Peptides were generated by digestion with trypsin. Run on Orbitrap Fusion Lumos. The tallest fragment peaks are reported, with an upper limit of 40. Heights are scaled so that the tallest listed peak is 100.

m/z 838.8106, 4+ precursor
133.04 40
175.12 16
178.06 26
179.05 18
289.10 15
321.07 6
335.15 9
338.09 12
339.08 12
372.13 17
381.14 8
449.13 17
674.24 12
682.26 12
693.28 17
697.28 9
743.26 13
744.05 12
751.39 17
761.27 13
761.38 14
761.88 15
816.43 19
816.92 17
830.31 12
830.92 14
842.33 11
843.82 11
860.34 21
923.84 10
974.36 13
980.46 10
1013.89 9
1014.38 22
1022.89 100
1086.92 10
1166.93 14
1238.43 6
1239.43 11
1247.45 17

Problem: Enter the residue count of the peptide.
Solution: It has 25 residues.

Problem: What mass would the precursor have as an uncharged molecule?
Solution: 3351.213 Da. Working: subtract the proton mass 1.00728 from the m/z, then multiply by 4.

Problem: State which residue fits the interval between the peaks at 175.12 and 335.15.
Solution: The gap is 160.03, which matches cysteine (C) with carbamidomethylation, residue mass 160.03.

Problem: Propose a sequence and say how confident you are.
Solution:
* PQC(cam)C(cam)QSVC(cam)C(cam)QPTC(cam)C(cam)RPQC(cam)C(cam)QTTC(cam)C(cam)R, probability 99%

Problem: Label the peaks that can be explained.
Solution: {"y1 +R": 175.12, "y2 +C(cam)": 335.15, "y5 +TTC(cam)": 697.28, "y12++": 843.82, "y13++ +C(cam)": 923.84, "y14++ +T": 974.36, "y15++ +P": 1022.89, "y15+++": 682.26, "y16++ +Q": 1086.92, "y17++ +C(cam)": 1166.93, "b5": 674.24, "b6 +S": 761.27, "b7 +V": 860.34, "y15-H2O++": 1013.89, "y15-NH3++": 1014.38, "y18-NH3++": 1238.43, "b6-H2O": 743.26, "b7-H2O": 842.33, "int. QC(cam)": 289.10, "int. C(cam)C(cam)": 321.07, "int. QC(cam)C(cam)": 449.13, "Imm-C(cam)": 133.04}

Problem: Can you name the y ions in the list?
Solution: y1, y2, y5, y12, y13, y14, y15, y16 and y17.

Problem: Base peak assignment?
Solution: Ion: y15++. m/z: 1022.89. Corresponds to the last 15 residues (PTCCRPQCCQTTCCR), charge 2+.